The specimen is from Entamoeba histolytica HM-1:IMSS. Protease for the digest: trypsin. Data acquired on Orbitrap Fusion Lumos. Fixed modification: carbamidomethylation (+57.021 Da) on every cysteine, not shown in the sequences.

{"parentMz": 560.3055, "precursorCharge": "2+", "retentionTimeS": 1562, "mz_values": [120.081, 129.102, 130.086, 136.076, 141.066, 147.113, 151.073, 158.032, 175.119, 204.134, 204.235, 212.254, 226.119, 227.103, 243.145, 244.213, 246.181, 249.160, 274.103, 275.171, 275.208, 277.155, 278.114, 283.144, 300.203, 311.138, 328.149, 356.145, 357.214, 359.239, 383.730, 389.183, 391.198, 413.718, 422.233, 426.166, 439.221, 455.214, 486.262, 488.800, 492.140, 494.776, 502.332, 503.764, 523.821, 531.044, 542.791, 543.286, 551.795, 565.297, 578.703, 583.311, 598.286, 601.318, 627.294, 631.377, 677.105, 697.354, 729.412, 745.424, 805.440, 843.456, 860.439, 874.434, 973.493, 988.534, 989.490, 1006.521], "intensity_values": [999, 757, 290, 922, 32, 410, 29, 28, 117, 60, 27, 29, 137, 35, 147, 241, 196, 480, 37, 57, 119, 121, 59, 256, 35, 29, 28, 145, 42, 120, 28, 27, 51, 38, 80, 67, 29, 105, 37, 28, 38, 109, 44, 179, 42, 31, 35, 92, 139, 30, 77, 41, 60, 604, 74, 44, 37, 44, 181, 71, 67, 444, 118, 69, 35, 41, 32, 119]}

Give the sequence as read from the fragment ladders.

From precursor m/z 560.3055 and charge 2+, the neutral mass comes to 1118.596 Da.

Beginning at water plus a proton (19.018), read the y ions from the C-terminus:
y1 147.113: +128.095 = K
y2 246.181: +99.068 = V
y 601.318: +355.137 = an unread stretch
y 729.412: +128.094 = K
y 843.456: +114.044 = N
y 1006.521: +163.065 = Y
Beyond the last y ion, up to the whole peptide (MH+): 113.08 = L/I

Stepping through the b ions from the N-terminus, beginning from a proton (1.007):
b2 277.155: +276.148 = a gap that could be L/I + Y
b3 391.198: +114.043 = N
b 874.434: +483.236 = an unread stretch
b 973.493: +99.059 = V
Gap from the last b ion to MH+ - H2O: 128.10 = K

These steps get as far as LYNK(355.137 Da)VK, leaving the gaps open. Mass does not tell L from I, so L stands for either.

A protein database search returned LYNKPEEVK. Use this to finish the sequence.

PEE accounts for the 355.137 gap (calc. 355.138).
The peptide's calculated mass is 1118.597 Da.

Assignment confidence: 99%
Identified fragments: {"y1": 147.11, "y2": 246.18, "y5": 601.32, "y6": 729.41, "y7": 843.46, "y7++": 422.23, "y8": 1006.52, "y8++": 503.76, "b2": 277.16, "b3": 391.20, "b7": 874.43, "b8": 973.49, "y1-H2O": 129.10, "y1-NH3": 130.09, "y3-H2O": 357.21, "y5-H2O": 583.31, "y7-NH3++": 413.72, "y8-NH3": 989.49, "a2": 249.16, "precursor-NH3++": 551.80, "internal PE": 227.10, "internal NK": 243.15, "internal YN": 278.11, "internal PEE": 356.15, "internal PEEV": 455.21, "imm(Y)": 136.08}